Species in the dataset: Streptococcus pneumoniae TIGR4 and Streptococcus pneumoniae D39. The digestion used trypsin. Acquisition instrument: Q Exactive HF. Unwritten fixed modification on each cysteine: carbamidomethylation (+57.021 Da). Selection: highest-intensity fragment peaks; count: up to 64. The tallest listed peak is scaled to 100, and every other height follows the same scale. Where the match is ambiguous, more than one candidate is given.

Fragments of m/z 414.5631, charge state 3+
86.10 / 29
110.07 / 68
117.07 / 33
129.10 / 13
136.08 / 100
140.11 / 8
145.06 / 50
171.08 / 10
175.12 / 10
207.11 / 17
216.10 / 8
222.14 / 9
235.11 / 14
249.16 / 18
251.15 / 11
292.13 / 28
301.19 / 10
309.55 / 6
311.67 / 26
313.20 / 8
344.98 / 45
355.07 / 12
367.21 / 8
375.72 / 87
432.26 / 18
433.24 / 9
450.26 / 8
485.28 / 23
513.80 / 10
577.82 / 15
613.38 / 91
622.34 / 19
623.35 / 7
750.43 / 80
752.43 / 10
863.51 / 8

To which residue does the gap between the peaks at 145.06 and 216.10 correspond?
The spacing of 71.04 matches alanine (A), whose residue mass is 71.04.

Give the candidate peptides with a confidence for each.
SGAYIHGVRPGK, secure

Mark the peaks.
imm(Y): 136.08
y6: 613.38
y7 2+: 375.72
y7: 750.43
imm(H): 110.07
b2: 145.06
a2: 117.07
imm(L/I): 86.10
internal-GAY: 292.13
y8 2+: 432.26
internal-AY-CO: 207.11
y11 2+: 577.82
internal-AY: 235.11
y1-H2O: 129.10
internal-IH: 251.15
y3: 301.19
y9 2+: 513.80
internal-GVR: 313.20
y7-NH3 2+: 367.21
y8: 863.51
internal-HGVR: 450.26
b3: 216.10

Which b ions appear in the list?
b2 and b3.

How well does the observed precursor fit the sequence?
The deviation from the calculated m/z of 414.5632 is -0.1 ppm.